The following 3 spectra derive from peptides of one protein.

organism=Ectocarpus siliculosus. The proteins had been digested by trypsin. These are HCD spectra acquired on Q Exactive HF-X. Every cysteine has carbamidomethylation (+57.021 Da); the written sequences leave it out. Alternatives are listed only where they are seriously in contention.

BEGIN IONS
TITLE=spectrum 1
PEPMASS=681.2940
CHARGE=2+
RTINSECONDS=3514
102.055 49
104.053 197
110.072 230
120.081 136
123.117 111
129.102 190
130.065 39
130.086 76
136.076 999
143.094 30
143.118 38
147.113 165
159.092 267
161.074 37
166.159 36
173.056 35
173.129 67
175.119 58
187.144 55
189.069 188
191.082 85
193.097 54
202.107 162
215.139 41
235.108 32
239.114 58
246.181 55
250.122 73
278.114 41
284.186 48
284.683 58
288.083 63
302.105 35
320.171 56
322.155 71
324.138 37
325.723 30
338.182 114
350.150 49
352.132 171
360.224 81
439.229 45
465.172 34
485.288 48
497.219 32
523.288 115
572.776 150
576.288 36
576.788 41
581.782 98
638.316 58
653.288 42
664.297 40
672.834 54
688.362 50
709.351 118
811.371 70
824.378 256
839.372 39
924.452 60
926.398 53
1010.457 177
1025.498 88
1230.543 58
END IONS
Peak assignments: {"147.11": "y1 +K", "246.18": "y2 +V", "360.22": "y3 +N", "523.29": "y4 +Y", "638.32": "y5 +D", "709.35": "y6 +A", "824.38": "y7 +D", "1010.46": "y8 +W", "1230.54": "y10 +GY", "189.07": "b2 +MG", "352.13": "b3 +Y", "129.10": "y1-H2O", "130.09": "y1-NH3", "497.22": "y8-NH3++", "161.07": "a2", "324.14": "a3", "278.11": "int. YN", "322.16": "int. YW-CO", "350.15": "int. YW", "104.05": "immonium M", "136.08": "immonium Y", "159.09": "immonium W"}
Likeliest peptide: MGYWDADYNVK (firm)

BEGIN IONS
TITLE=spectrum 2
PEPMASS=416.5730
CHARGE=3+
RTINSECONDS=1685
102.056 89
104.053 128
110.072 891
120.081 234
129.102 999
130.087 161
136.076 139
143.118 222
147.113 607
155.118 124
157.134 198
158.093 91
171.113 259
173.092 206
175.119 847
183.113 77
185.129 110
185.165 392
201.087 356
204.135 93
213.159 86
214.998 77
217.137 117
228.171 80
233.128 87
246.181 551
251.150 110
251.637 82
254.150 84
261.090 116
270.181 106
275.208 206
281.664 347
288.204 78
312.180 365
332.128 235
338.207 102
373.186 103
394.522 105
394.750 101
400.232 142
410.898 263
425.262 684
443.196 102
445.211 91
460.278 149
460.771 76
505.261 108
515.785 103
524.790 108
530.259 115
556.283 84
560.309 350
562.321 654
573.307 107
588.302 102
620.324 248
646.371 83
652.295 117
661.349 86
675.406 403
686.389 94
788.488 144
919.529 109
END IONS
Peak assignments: {"175.12": "y1 +R", "312.18": "y2 +H", "425.26": "y3 +L", "562.32": "y4 +H", "281.66": "y4++", "675.41": "y5 +L", "338.21": "y5++", "788.49": "y6 +I", "394.75": "y6++", "919.53": "y7 +M", "524.79": "y8++ +E", "560.31": "y9++ +A", "573.31": "b5", "686.39": "b6 +L", "158.09": "y1-NH3", "515.79": "y8-H2O++", "183.11": "b2-NH3", "443.20": "b4-NH3", "556.28": "b5-NH3", "410.90": "precursor-NH3+++", "173.09": "int. AE-CO", "201.09": "int. AE", "251.15": "int. LH", "261.09": "int. EM", "332.13": "int. AEM", "445.21": "int. AEMI", "102.06": "immonium E", "104.05": "immonium M", "110.07": "immonium H"}
Likeliest peptide: KAEMILHLHR (firm)

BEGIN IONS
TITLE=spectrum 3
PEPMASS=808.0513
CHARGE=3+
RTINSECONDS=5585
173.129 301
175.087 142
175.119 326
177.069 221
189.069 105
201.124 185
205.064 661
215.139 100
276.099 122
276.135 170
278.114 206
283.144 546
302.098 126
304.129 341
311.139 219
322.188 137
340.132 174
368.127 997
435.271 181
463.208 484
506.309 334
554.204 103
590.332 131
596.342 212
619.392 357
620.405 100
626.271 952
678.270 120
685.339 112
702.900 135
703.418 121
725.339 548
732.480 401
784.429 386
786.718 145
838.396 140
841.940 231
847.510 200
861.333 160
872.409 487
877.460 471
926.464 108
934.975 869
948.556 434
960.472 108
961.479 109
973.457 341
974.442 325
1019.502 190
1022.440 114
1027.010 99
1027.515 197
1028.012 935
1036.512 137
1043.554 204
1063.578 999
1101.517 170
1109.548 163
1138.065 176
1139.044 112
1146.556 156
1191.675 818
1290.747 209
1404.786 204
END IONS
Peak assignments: {"175.12": "y1 +R", "322.19": "y2 +F", "435.27": "y3 +L", "506.31": "y4 +A", "619.39": "y5 +L", "732.48": "y6 +I", "847.51": "y7 +D", "948.56": "y8 +T", "1063.58": "y9 +D", "1191.68": "y10 +K", "596.34": "y10++", "1290.75": "y11 +V", "1404.79": "y12 +N", "702.90": "y12++", "784.43": "y13++ +Y", "841.94": "y14++ +D", "877.46": "y15++ +A", "934.98": "y16++ +D", "1028.01": "y17++ +W", "1109.55": "y18++ +Y", "1138.07": "y19++ +G", "205.06": "b2 +M[Oxidation]G", "368.13": "b3 +Y", "554.20": "b4 +W", "926.46": "y16-NH3++", "1019.50": "y17-NH3++", "304.13": "b3-CH4SO", "177.07": "a2", "340.13": "a3", "786.72": "precursor-CH4SO+++", "278.11": "int. YN", "302.10": "int. DAD"}
Likeliest peptide: M[Oxidation]GYWDADYNVKDTDILALFR (firm)

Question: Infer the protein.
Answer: Ribulose bisphosphate carboxylase large chain (rbcL, D1J7D6).

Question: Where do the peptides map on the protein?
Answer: MGYWDADYNVK (26-36), MGYWDADYNVKDTDILALFR (26-45), KAEMILHLHR (289-298).

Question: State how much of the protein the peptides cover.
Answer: Coverage 6% (30/488 residues).